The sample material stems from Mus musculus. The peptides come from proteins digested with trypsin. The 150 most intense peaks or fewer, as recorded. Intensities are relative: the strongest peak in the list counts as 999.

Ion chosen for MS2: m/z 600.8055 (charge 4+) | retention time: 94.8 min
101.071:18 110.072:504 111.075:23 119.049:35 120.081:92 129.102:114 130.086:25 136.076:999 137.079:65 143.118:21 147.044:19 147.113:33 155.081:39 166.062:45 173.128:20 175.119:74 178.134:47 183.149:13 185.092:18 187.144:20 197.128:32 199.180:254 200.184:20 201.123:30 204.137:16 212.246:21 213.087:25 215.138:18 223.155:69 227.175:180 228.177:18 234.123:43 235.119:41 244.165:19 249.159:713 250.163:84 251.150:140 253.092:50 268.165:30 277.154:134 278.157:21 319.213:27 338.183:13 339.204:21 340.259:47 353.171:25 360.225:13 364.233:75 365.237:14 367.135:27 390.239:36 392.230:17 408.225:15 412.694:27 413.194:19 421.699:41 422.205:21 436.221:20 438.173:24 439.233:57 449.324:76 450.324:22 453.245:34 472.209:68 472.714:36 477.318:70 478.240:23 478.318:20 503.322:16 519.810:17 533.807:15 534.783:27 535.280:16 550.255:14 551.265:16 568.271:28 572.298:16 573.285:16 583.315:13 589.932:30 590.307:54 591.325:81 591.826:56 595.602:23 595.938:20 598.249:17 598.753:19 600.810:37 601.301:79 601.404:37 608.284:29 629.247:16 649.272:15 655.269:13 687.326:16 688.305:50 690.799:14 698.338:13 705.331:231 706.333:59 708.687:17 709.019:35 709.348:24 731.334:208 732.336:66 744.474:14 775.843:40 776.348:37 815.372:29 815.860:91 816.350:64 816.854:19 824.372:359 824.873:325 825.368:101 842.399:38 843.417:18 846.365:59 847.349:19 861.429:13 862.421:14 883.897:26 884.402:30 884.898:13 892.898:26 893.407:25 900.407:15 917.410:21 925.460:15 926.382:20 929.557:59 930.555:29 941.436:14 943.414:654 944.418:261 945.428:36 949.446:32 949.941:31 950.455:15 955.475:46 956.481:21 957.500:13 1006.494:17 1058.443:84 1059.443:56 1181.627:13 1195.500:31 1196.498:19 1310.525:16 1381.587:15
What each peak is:
y1: 175.12
y2: 338.18
y3: 439.23
y4: 568.27
y5: 731.33
y6: 846.37
y7: 943.41
y7^2: 472.21
y8: 1058.44
y9: 1195.50
y9^2: 598.25
y10^2: 655.27
y11^2: 690.80
y13^2: 775.84
y14^2: 824.37
y15^2: 892.90
y15^3: 595.60
y16^2: 949.45
y18^3: 708.69
b2: 277.15
b3: 390.24
b4: 503.32
y4-18: 550.26
y7-17: 926.38
y14-18^2: 815.37
y14-17^2: 815.86
y15-18^2: 883.90
a2: 249.16
internal PG: 155.08
internal DP-28: 185.09
internal II-28: 199.18
internal DP: 213.09
internal LH-28: 223.16
internal II: 227.18
internal HP: 235.12
internal LH: 251.15
internal HD: 253.09
internal PGI: 268.17
internal PGIA: 339.20
internal III: 340.26
internal ILH: 364.23
internal NHD: 367.14
internal ANHD: 438.17
internal PGIAN: 453.25
internal IILH: 477.32
internal PGIANH: 590.31
imm H: 110.07
imm Y: 136.08
imm H 13C: 111.08
imm Y 13C: 137.08
internal II-28 13C: 200.18
internal II 13C: 228.18
a2 13C: 250.16
b2 13C: 278.16
internal ILH 13C: 365.24
y7^2 13C: 472.71
internal IILH 13C: 478.32
y15^3 13C: 595.94
y9^2 13C: 598.75
y18^3 13C: 709.02
y18^3 13C2: 709.35
y5 13C: 732.34
y13^2 13C: 776.35
y14^2 13C: 824.87
y14^2 13C2: 825.37
y15-18^2 13C: 884.40
y15-18^2 13C2: 884.90
y15^2 13C: 893.41
y7 13C: 944.42
y7 13C2: 945.43
y16^2 13C: 949.94
y8 13C: 1059.44
y9 13C: 1196.50
Peptide call: YIIILHPGIANHDPDYETYR [99%]
Chemical formula: C111H162N28O32
Precursor mass error: +0.8 ppm
Bonds covered: 17 of 19
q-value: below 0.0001
Protein match: Sucrase-isomaltase, intestinal (Mgam2-ps, A0A571BDS5)
Protein positions: 401-420
Species: Mus musculus
Precursor neutral mass: 2399.193 Da
Residues the ladder does not order: Y1-I2, G8-I9